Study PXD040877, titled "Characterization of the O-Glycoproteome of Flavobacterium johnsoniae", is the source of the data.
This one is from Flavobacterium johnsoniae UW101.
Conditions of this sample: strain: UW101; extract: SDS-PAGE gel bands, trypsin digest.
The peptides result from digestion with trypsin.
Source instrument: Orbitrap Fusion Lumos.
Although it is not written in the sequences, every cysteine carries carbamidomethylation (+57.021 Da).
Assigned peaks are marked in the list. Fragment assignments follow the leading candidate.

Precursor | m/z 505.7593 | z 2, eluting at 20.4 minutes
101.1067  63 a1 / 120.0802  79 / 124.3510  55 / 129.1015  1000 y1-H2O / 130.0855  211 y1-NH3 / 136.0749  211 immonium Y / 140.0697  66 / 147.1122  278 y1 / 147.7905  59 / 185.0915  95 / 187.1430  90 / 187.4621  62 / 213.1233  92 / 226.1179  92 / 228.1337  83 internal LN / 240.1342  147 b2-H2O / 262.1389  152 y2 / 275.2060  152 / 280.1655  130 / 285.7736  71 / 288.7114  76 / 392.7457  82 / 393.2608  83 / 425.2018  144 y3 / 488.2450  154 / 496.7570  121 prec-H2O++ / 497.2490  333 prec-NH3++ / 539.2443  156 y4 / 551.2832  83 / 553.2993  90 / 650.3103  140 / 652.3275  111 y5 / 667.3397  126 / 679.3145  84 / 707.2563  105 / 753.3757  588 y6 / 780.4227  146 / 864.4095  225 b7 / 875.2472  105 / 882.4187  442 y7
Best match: KETLNYDK [0.99]
Mods: none | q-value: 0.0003 | Protein match: OstA family protein (Fjoh_2592, A5FGP3) | Taxon: Flavobacterium johnsoniae | Observed mass: 1009.504 Da